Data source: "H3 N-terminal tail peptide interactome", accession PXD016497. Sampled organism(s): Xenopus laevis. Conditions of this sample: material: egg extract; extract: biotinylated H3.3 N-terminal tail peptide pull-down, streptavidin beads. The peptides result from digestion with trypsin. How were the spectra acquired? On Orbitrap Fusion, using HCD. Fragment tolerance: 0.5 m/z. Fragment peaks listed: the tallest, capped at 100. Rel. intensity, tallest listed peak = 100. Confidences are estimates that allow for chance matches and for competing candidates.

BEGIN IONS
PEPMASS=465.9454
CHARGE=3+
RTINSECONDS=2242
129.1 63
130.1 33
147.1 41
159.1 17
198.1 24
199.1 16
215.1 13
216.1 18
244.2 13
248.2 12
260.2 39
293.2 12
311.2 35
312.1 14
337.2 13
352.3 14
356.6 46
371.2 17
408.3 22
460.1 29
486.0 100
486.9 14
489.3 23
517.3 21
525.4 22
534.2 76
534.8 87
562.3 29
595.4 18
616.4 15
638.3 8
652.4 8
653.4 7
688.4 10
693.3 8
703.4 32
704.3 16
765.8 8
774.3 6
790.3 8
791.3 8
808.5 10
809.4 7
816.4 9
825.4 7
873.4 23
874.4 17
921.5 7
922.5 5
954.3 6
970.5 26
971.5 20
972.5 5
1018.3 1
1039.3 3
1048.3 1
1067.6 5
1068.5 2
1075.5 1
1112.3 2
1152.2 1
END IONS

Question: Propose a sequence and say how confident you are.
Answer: {"QSLPPGLSVKELK": "very strong, 99%"}

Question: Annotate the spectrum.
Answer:
129.1 y1-H2O
147.1 y1
198.1 b2-H2O
216.1 b2
260.2 y2
311.2 b3-H2O
352.3 y6^2
356.6 y10^3
371.2 y3-H2O
460.1 precursor-H2O^3
486.0 y9^2
517.3 y4
525.4 y10-H2O^2
534.8 y10^2
562.3 b6-H2O
616.4 y5
693.3 b7
703.4 y6
704.3 y6 iso1
816.4 y7
873.4 y8
970.5 y9
971.5 y9 iso1
1067.6 y10
1068.5 y10 iso1

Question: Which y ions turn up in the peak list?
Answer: y1, y2, y4, y5, y6, y7, y8, y9 and y10.

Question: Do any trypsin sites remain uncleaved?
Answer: 1 in total, after K10.

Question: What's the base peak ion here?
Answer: For m/z 486.0, the assignment is y9^2: the last 9 residues (PGLSVKELK), charge 2+.

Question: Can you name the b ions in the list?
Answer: b2 and b7.